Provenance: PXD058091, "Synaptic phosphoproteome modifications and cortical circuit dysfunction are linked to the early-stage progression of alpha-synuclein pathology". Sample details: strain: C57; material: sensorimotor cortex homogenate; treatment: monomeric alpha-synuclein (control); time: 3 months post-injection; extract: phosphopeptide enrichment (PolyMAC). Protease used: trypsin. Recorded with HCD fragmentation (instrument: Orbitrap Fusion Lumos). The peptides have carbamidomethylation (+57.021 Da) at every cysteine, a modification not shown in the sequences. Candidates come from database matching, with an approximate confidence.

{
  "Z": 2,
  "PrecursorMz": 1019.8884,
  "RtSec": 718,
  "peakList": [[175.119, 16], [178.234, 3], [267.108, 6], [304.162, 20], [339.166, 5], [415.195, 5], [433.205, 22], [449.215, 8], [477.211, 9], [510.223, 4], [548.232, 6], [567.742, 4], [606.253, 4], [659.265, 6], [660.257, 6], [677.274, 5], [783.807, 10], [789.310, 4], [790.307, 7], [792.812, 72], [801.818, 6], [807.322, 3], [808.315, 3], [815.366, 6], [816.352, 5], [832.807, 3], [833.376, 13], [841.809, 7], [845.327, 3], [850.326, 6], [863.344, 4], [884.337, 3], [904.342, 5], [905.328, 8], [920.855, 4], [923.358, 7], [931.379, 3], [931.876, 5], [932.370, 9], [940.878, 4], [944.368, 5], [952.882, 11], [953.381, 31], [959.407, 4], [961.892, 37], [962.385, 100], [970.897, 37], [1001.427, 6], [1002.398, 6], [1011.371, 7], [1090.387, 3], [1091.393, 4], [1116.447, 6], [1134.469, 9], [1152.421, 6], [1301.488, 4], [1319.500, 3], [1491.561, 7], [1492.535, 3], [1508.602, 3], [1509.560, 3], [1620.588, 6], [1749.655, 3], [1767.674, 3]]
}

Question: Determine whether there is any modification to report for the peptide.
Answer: Yes, it carries phosphorylation on S6.

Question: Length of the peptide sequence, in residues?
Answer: Number of residues: 16.

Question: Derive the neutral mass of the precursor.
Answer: 2037.762 Da, calculated as (m/z − 1.00728) × 2.

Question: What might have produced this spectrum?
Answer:
* QLDHES[+79.9663]DDADREDEER	99%

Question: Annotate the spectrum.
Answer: 175.119 (y1), 304.162 (y2), 433.205 (y3), 548.232 (y4), 677.274 (y5), 833.376 (y6), 510.223 (y8 2+), 1134.469 (y9), 567.742 (y9 2+), 841.809 (y13 2+), 415.195 (y3-H2O), 659.265 (y5-H2O), 815.366 (y6-H2O), 816.352 (y6-NH3), 931.379 (y7-NH3), 1001.427 (y8-H2O), 1116.447 (y9-H2O), 792.812 (y13-H3PO4 2+), 850.326 (y14-H3PO4 2+), 339.166 (b3-H2O), 477.211 (b4-NH3), 606.253 (b5-NH3), 807.322 (b7-H3PO4), 1508.602 (b13-H3PO4), 970.897 (precursor-H3PO4 2+), 1011.371 (precursor-NH3 2+), 267.108 (internal HE)

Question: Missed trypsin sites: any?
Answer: Yes; the enzyme missed 1, after R11.

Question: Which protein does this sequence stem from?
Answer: DmX-like protein 2 (Dmxl2, Q8BPN8), residues 418 to 433.

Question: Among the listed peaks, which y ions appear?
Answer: y1, y2, y3, y4, y5, y6, y8, y9 and y13.

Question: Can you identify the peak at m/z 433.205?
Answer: The signal at m/z 433.205 is annotated y3: the last 3 residues (EER), charge 1+.